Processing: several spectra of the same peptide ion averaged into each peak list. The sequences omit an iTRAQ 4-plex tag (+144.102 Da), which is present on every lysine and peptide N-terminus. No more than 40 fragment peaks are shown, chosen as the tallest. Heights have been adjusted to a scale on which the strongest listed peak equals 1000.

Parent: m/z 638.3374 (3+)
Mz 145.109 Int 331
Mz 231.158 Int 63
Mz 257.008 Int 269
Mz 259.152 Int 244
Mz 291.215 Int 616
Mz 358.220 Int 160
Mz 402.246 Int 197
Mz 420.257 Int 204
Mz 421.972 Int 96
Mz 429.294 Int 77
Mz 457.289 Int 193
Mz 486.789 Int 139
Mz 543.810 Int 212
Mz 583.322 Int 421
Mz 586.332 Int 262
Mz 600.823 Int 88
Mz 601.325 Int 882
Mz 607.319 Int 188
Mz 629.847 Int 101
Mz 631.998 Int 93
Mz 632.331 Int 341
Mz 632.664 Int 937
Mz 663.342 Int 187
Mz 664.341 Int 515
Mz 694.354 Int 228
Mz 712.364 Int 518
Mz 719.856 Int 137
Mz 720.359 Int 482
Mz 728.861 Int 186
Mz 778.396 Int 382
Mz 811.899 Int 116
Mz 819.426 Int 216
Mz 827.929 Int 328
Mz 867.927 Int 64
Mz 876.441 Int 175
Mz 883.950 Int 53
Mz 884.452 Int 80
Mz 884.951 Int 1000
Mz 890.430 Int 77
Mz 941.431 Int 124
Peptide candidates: {"NVVENKNDEYEK": 0.99}
Molecular formula: C74[13C]9H133N20[15N]3O28
Explained intensity: 73%
Explained peaks:
145.109 whole tag
231.158 a1
259.152 b1
291.215 y1
358.220 b2
402.246 y2-H2O
420.257 y2
429.294 a3
457.289 b3
486.789 b6²⁺
543.810 b7²⁺
583.322 y3
586.332 b4
601.325 b8²⁺
607.319 y7²⁺
632.331 p-H2O³⁺
632.664 p-NH3³⁺
664.341 y8²⁺
694.354 y4-H2O
712.364 y4
719.856 y9-H2O²⁺
728.861 y9²⁺
778.396 y10²⁺
811.899 b11²⁺
827.929 y11²⁺
941.431 y6

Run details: Species sampled: Plasmodium falciparum. The method of fragmentation was HCD.